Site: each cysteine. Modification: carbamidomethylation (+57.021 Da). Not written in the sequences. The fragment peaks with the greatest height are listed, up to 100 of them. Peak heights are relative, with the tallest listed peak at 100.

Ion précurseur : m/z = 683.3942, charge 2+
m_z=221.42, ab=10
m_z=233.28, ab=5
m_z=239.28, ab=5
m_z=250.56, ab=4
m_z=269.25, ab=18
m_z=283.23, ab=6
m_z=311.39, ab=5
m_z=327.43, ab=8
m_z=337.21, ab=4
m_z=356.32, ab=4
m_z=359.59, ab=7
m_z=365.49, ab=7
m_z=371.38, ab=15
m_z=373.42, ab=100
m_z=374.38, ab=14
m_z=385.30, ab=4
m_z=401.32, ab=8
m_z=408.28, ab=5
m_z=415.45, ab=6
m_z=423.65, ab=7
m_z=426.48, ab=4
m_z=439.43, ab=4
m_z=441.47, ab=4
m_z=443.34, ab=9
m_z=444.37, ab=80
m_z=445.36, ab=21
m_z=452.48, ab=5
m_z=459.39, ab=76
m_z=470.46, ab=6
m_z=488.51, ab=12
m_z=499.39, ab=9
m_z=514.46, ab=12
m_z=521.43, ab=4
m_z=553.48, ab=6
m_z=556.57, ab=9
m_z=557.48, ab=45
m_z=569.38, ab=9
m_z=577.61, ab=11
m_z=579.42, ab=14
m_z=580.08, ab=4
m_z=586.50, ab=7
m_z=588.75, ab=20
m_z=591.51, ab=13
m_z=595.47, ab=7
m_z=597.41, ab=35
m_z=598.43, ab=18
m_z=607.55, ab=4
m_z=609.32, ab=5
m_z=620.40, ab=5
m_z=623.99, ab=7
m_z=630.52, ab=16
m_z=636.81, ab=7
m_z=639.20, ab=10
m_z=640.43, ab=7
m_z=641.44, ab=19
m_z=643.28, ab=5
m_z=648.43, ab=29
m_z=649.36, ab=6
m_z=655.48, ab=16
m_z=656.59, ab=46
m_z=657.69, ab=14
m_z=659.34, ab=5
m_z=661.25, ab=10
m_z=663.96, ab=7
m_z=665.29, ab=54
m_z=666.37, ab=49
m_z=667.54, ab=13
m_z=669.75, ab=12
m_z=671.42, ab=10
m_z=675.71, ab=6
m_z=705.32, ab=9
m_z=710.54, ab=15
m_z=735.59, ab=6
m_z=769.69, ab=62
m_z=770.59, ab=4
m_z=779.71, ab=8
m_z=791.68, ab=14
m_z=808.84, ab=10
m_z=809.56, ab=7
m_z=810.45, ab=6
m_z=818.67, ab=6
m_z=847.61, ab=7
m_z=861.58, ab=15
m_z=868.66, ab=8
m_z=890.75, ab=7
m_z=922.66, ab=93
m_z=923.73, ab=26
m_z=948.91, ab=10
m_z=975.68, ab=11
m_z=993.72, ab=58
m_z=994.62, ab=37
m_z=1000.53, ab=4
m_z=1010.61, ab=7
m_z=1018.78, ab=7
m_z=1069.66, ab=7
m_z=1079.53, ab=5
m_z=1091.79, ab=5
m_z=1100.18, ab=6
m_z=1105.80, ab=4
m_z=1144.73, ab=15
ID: DDGPIVLVLAPTR
Reliability: firm
Mods: none
Elemental formula: C61H104N16O19
Monoisotopic mass: 1364.7664 Da
Error: +5.5 ppm
Share of listed intensity explained: 47%
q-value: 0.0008
Observed mass: 1364.774 Da
Identified fragments:
356.32  y(3)-NH3
373.42  y(3)
374.38  y(3) isotope
385.30  b(4)
444.37  y(4)
445.36  y(4) isotope
470.46  a(5)
557.48  y(5)
579.42  b(6)-H2O
597.41  b(6)
598.43  b(6) isotope
656.59  y(6)
657.69  y(6) isotope
710.54  b(7)
769.69  y(7)
770.59  y(7) isotope
809.56  b(8)
868.66  y(8)
922.66  b(9)
923.73  b(9) isotope
975.68  b(10)-H2O
993.72  b(10)
994.62  b(10) isotope

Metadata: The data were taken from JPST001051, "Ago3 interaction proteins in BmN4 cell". In terms of species, the sample is from Bombyx mori. Sample conditions: strain: BmN4; material: cell lysate; extract: anti-Ago3 immunoprecipitate. Proteolytic enzyme: trypsin. Mass spectrometer LTQ Orbitrap Velos, fragmentation CID. Low-resolution MS/MS; allow 0.5 m/z on fragment masses.